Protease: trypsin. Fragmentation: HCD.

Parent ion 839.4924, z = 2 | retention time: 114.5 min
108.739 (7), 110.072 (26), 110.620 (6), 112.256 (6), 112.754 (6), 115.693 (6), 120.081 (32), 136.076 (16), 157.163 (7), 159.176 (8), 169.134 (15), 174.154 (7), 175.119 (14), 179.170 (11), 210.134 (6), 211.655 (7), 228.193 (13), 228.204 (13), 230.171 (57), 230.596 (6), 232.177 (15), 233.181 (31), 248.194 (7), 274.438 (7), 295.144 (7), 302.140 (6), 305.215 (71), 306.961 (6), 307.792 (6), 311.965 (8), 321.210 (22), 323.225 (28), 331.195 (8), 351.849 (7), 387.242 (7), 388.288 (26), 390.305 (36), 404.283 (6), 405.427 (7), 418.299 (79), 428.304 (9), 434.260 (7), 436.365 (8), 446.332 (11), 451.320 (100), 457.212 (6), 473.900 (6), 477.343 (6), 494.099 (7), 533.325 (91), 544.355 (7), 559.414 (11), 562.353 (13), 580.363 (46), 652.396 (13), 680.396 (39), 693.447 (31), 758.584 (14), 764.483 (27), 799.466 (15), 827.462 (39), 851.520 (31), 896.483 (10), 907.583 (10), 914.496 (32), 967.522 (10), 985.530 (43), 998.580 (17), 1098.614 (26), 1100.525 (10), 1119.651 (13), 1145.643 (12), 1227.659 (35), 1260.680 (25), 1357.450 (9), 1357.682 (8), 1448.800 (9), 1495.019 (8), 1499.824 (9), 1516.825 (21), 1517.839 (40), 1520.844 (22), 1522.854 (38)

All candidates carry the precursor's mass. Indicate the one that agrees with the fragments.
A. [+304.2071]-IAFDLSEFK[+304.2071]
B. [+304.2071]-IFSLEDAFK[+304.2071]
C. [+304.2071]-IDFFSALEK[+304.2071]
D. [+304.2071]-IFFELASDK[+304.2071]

(C)

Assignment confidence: confident
Ion assignments: 120.081 = F immonium, 295.144 = int. FF, 305.215 = cleaved tag, 390.305 = a_1, 418.299 = b_1, 451.320 = y_1, 533.325 = b_2, 562.353 = y_2-H2O, 580.363 = y_2, 652.396 = a_3, 680.396 = b_3, 693.447 = y_3, 764.483 = y_4, 799.466 = a_4, 827.462 = b_4, 851.520 = y_5, 896.483 = b_5-H2O, 914.496 = b_5, 967.522 = b_6-H2O, 985.530 = b_6, 998.580 = y_6, 1098.614 = b_7, 1145.643 = y_7, 1227.659 = b_8, 1260.680 = y_8